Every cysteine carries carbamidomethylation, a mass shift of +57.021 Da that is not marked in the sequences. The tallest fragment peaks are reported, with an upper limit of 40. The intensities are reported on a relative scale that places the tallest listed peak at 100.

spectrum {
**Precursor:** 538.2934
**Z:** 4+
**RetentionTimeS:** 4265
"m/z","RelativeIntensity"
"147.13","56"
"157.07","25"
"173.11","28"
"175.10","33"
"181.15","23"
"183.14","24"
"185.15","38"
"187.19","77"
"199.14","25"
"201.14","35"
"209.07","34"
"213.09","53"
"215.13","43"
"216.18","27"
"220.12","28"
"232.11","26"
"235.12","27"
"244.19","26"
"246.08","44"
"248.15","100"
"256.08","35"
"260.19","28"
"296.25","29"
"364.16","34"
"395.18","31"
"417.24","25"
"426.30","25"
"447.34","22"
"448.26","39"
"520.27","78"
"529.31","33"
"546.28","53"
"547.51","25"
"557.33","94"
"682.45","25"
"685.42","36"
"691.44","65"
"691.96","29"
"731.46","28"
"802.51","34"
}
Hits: {"SCVTLAHPTLGTNLKPEALK": 0.90}
Chemical formula: C94H160N26O29S
Calculated monoisotopic mass: 2149.1565 Da
Matched intensity: 31%
Bond coverage: 7 of 19
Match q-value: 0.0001
Peak labels: y1 = 147.13, y2 = 260.19, y5 = 557.33, y6 = 685.42, y13^2+ = 691.44, b2 = 248.15, b4 = 448.26, a2 = 220.12, y13-H2O^2+ or y19-H2O^3+ = 682.45

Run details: Sample origin: Prymnesium parvum. Conditions of this sample: strain: 12B1; material: lyophilized cell pellet; extract: tryptic peptides (urea/SDS lysate). enzyme=trypsin. Fragmentation was carried out by HCD, with Orbitrap Fusion as the instrument. MS2 resolution: low (0.5 m/z tolerance).